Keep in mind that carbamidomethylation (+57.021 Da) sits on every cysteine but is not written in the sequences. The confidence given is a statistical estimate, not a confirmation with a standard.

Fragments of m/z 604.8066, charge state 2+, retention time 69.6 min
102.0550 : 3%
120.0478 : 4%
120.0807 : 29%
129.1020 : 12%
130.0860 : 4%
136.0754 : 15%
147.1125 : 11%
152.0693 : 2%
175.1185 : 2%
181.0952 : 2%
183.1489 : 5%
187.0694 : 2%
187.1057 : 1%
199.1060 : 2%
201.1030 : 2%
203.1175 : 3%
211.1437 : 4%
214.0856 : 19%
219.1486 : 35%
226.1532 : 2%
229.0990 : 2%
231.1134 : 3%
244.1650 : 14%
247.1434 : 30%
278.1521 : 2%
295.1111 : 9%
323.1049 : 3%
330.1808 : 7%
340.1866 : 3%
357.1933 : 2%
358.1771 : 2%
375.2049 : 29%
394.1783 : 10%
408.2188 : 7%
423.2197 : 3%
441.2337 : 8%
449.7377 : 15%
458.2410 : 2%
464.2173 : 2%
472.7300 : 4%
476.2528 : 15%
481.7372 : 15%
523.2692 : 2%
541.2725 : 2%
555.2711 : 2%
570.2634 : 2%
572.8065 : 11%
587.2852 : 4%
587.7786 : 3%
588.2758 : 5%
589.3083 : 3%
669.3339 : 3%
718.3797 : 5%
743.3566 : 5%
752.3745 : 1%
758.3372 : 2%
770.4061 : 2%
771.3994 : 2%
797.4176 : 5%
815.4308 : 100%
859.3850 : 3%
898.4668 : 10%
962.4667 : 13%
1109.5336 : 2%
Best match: VFM(+15.99)PLETPMK
Conf.: 0.99
Modifications: oxidation on M3
Formula: C55H89N11O15S2
Monoisotopic mass: 1207.5981 Da
Precursor error: +0.4 ppm
Backbone bonds with an ion: 8 of 9
Residues whose order the peaks leave open: L5-E6
Peak annotations: 102.06 imm. E, 120.08 imm. F, 129.10 y1-18, 130.09 y1-17, 147.11 y1, 181.10 TP-18 internal, 183.15 PL-28 internal, 199.11 TP internal, 201.10 PM-28 internal, 211.14 PL internal, 219.15 a2, 229.10 PM internal, 247.14 b2, 278.15 y2, 295.11 FM(+15.99) internal, 330.18 b3-64, 340.19 PLE internal, 357.19 y3-18, 358.18 y3-17, 375.20 y3, 394.18 b3, 408.22 y7^2, 441.23 PLET internal, 449.74 y8-64^2, 458.24 y4-18, 472.73 y8-18^2, 476.25 y4, 481.74 y8^2, 523.27 y9-64^2, 555.27 y9^2, 572.81 precursor-64^2, 587.29 y5-18, 718.38 y6, 770.41 b7-64, 797.42 y7-18, 815.43 y7, 898.47 y8-64, 962.47 y8, 1109.53 y9

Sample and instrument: Taxon: Marchantia polymorpha. Sample conditions: run type: fraction series; material: thallus with rhizoids; pooled conditions: Tak-1, Tak-2, Mpfer-1, Mpmri-1; extract: strong cation exchange fractionation; fraction: SCX fraction 6. Proteolysis was carried out with trypsin. Spectra were recorded on Q Exactive Plus using HCD fragmentation.